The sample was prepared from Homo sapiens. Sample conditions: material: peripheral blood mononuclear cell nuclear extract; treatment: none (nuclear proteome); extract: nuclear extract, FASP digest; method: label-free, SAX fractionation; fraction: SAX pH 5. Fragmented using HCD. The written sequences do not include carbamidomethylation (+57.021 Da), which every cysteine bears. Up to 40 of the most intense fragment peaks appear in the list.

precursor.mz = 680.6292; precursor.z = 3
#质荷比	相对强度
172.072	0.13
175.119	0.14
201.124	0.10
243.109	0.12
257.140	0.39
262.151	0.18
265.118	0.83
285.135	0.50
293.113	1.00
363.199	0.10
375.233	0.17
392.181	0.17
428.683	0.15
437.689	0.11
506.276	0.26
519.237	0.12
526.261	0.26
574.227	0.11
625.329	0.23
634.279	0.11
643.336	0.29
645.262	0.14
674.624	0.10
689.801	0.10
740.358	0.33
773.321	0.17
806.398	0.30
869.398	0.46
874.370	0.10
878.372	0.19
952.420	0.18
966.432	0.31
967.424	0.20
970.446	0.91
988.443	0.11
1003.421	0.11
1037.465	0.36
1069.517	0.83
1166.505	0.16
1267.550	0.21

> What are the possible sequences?
1. HFSDSAQTEACYHMLSR | 99%

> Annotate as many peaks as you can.
175.119 is y1, 201.124 is internal-LS, 257.140 is a2, 262.151 is y2, 285.135 is b2, 375.233 is y3, 428.683 is b8-H2O++, 437.689 is b8++, 506.276 is y4, 519.237 is y8++, 574.227 is b5, 625.329 is y5-H2O, 634.279 is y10++, 643.336 is y5, 645.262 is b6, 674.624 is p-H2O+++, 689.801 is y11-NH3++, 773.321 is b7, 806.398 is y6, 874.370 is b8, 878.372 is y15++, 966.432 is y7, 1003.421 is b9, 1037.465 is y8, 1166.505 is y9, 1267.550 is y10

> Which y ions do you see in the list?
y1, y2, y3, y4, y5, y6, y7, y8, y9, y10 and y15.

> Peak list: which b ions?
b2, b5, b6, b7, b8 and b9.

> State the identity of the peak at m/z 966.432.
That peak, m/z 966.432, is y7: the last 7 residues (CYHMLSR), charge 1+.

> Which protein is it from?
Fermitin family homolog 3 (FERMT3, Q86UX7), residues 184 to 200.